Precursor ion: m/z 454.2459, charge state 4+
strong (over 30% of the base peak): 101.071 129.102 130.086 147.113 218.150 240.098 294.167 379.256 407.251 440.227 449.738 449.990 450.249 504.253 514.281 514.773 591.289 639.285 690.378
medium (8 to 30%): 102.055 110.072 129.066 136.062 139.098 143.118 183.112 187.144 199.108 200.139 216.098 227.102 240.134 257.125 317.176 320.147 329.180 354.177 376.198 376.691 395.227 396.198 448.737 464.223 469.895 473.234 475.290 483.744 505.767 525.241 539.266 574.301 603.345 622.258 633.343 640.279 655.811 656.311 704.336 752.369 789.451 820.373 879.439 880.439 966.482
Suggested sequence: QQRENIQQVSQKEAK
Probability: 0.90
Other contenders: none
PTMs: none | Formula: C74H128N26O27 | Share of listed intensity explained: 62% | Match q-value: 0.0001 | Protein: Oxidation resistance protein 1 (OXR1, Q8N573) | Protein's organism: Homo sapiens | Measured neutral mass: 1812.954 Da
Fragment matches:
y1+	147.113
y2+	218.150
y4+	475.290
y5+	603.345
y6+	690.378
y7+	789.451
y7++	395.227
b2+	257.125
b5+	656.311
y1-H2O+	129.102
y1-NH3+	130.086
y2-H2O+	200.139
y3-H2O+	329.180
y8-H2O++	450.249
y9-H2O++	514.281
y9-NH3++	514.773
b2-NH3+	240.098
b3-NH3+	396.198
b4-NH3+	525.241
b5-NH3+	639.285
b5-NH3++	320.147
b6-NH3+	752.369
b6-H2O++	376.198
b6-NH3++	376.691
b7-H2O+	879.439
b7-H2O++	440.227
b8-H2O++	504.253
a1+	101.071
precursor-H2O++++	449.738
precursor-NH3++++	449.990
int SQ	216.098
int SQKE	473.234
immonium E	102.055

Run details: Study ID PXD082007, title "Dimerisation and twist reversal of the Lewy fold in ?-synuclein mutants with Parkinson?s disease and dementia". The biological material was derived from Homo sapiens. Recorded for this sample: material: brain; extract: sarkosyl-insoluble fraction; method: label-free LC-MS/MS, Q Exactive Plus. Proteins were digested with trypsin. The peptide ions were fragmented by HCD.